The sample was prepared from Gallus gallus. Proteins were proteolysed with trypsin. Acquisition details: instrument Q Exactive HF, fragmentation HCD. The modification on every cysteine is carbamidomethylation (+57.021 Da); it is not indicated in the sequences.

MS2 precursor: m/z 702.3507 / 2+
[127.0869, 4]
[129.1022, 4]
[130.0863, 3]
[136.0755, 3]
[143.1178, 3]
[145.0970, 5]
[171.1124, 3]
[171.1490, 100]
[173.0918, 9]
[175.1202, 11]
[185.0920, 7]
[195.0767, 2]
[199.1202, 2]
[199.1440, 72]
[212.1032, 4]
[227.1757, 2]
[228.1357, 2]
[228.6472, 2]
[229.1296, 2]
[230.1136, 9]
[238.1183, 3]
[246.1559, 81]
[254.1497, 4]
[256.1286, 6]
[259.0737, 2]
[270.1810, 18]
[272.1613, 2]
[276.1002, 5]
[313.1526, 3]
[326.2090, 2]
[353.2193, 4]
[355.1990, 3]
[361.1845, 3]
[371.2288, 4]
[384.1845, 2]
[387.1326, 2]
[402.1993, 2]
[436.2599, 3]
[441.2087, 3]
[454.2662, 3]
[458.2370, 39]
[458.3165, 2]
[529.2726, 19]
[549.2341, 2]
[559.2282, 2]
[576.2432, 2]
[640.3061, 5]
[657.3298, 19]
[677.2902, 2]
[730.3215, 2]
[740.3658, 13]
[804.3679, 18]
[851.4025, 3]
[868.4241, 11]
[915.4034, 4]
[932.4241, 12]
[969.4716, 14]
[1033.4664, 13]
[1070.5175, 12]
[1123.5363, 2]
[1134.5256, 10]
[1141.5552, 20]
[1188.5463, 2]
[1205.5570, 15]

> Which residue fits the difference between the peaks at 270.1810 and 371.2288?
Between the peaks lies a gap of 101.0478, matching threonine (T), for which the residue mass is 101.0477.

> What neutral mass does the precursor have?
1402.687 Da; that is (m/z − 1.00728) times 2.

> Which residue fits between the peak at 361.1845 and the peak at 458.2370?
The separation is 97.0525, consistent with proline (P) at residue mass 97.0528.

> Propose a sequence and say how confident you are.
VVATTQM(ox)QAPDAR (0.99)

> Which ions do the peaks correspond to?
- y1, 175.1202
- y2, 246.1559
- y3, 361.1845
- y4, 458.2370
- y5, 529.2726
- y6, 657.3298
- y7, 804.3679
- y8, 932.4241
- y9, 1033.4664
- y10, 1134.5256
- y11, 1205.5570
- b2, 199.1440
- b3, 270.1810
- b4, 371.2288
- y2-NH3, 229.1296
- y4-NH3, 441.2087
- y6-NH3, 640.3061
- y7-CH4SO, 740.3658
- y8-CH4SO, 868.4241
- y8-NH3, 915.4034
- y9-CH4SO, 969.4716
- y10-CH4SO, 1070.5175
- y11-CH4SO, 1141.5552
- b4-H2O, 353.2193
- b5-H2O, 454.2662
- a2, 171.1490
- internal-VA-CO, 143.1178
- internal-AT-CO, 145.0970
- internal-VA, 171.1124
- internal-AT, 173.0918
- internal-TQ-H2O, 212.1032
- internal-TQ, 230.1136
- internal-VAT-H2O, 254.1497
- internal-VAT, 272.1613
- internal-QM(ox), 276.1002
- internal-ATTQ, 402.1993

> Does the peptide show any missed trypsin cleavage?
Missed cleavages: none.